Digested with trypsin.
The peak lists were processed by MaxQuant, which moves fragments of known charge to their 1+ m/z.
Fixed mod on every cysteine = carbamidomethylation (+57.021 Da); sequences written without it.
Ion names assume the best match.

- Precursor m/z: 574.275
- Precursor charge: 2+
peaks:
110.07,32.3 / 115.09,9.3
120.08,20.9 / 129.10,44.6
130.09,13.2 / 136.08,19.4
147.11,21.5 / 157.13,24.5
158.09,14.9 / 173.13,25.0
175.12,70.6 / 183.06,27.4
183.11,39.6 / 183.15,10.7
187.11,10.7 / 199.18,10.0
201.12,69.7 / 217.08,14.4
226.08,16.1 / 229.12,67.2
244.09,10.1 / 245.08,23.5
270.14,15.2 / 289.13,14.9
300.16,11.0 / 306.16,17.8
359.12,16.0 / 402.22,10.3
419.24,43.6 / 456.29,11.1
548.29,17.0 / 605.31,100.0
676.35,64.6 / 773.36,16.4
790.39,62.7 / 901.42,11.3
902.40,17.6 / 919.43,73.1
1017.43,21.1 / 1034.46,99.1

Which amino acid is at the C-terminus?
Residue: arginine (R).

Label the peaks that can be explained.
175.12  y1 +R
306.16  y2 +M
419.24  y3 +L
548.29  y4 +E
605.31  y5 +G
676.35  y6 +A
790.39  y7 +N
919.43  y8 +E
1034.46  y9 +D
229.12  b2 +ID
158.09  y1-NH3
289.13  y2-NH3
402.22  y3-NH3
773.36  y7-NH3
901.42  y8-H2O
902.40  y8-NH3
1017.43  y9-NH3
201.12  a2
217.08  internal DE-CO
226.08  internal EN-H2O
244.09  internal EN
245.08  internal DE
300.16  internal GEL
359.12  internal DEN

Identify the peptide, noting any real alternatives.
1. IDENAGELMR, probability 0.99

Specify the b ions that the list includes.
b2.

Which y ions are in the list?
y1, y2, y3, y4, y5, y6, y7, y8 and y9.